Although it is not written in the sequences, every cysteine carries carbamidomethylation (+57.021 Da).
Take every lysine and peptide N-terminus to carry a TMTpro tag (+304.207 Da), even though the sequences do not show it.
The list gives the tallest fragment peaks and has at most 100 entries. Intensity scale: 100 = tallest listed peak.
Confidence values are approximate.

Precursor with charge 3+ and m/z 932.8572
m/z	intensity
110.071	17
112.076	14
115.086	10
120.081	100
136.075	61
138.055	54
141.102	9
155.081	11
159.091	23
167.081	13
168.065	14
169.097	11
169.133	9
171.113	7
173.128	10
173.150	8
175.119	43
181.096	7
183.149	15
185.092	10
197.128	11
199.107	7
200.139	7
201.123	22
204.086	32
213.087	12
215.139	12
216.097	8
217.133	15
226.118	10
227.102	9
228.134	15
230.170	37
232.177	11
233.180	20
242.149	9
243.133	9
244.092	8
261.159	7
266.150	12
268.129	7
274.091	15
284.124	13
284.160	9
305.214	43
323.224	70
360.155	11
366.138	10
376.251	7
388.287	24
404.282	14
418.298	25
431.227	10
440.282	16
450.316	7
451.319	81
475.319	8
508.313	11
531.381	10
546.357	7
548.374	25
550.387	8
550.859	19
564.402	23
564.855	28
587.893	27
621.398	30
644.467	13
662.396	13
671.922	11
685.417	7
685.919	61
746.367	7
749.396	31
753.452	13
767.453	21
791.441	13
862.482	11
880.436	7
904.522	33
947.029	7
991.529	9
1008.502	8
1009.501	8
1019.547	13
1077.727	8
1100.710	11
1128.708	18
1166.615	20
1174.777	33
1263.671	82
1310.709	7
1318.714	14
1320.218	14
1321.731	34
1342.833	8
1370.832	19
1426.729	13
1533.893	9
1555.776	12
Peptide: VRVPTTGIIEYPFDLENIIFR (prob. 0.99)
Formula: C125[13C]7H207N29[15N]2O35
Monoisotopic mass: 2795.5546 Da
Matched intensity: 37%
Bonds covered: 12 of 20
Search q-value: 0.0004
Precursor neutral mass: 2795.550 Da
Residues whose order the peaks leave open: R2-G7, N17-F20
Identified fragments:
* 120.081 = immonium F
* 136.075 = immonium Y
* 175.119 = y1
* 305.214 = tag ion
* 360.155 = internal PFD
* 404.282 = b1
* 508.313 = b7(2+)
* 564.855 = b8(2+)
* 621.398 = b9(2+)
* 662.396 = y5
* 685.919 = b10(2+)
* 767.453 = b11(2+)
* 791.441 = y6
* 904.522 = y7
* 947.029 = b14(2+)
* 1019.547 = y8
* 1100.710 = a8
* 1128.708 = b8
* 1166.615 = y9
* 1263.671 = y10
* 1342.833 = a10
* 1370.832 = b10
* 1426.729 = y11
* 1533.893 = b11
* 1555.776 = y12

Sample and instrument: Sample: Homo sapiens. Digestion was done with trypsin. The peptide ions were fragmented by HCD; the mass spectrometer was Orbitrap Exploris 480.